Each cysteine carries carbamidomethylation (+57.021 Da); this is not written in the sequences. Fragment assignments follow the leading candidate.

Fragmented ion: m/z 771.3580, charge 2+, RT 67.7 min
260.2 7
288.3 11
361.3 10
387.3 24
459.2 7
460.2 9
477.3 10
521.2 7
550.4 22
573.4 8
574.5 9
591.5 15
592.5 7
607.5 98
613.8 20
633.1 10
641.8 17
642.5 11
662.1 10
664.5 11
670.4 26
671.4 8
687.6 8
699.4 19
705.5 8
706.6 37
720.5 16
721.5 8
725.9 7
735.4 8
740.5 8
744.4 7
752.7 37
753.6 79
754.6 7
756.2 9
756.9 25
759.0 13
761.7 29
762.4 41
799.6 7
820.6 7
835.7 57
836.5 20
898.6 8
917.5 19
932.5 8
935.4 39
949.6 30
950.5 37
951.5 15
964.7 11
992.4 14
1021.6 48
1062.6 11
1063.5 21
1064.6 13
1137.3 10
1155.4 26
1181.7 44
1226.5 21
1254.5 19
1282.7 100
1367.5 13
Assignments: 260.2 = b(2) | 288.3 = y(2) | 361.3 = b(3) | 387.3 = y(3) | 521.2 = b(4) | 550.4 = y(4) | 591.5 = y(10)++ | 607.5 = y(5) | 706.6 = y(6) | 762.4 = precursor-H2O++ | 835.7 = y(7) | 917.5 = b(8)-H2O | 935.4 = b(8) | 964.7 = y(8) | 992.4 = b(9) | 1021.6 = y(9) | 1155.4 = b(10) | 1181.7 = y(10) | 1254.5 = b(11) | 1282.7 = y(11)
Best candidate: CVTCGEEVGYVIR, 0.99
Formula: C64H104N18O22S2
Theoretical neutral mass: 1540.7014 Da
Mass error: +0.0 ppm
Intensity explained: 49%
Cleavages seen: 10 of 12
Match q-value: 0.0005
Organism: Saccharomyces cerevisiae
Precursor neutral mass: 1540.701 Da
Order taken from the database: C1-V2, I12-R13

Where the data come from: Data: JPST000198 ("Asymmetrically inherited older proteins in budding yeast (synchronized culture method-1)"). Taxonomy: Saccharomyces cerevisiae. The sample: material: mother cells; treatment: alpha-factor synchronization; time: one cell cycle after G1 release; fraction: fraction 4. Proteolysis: trypsin. Measured on LTQ Orbitrap. MS2 resolution: low (0.5 m/z tolerance).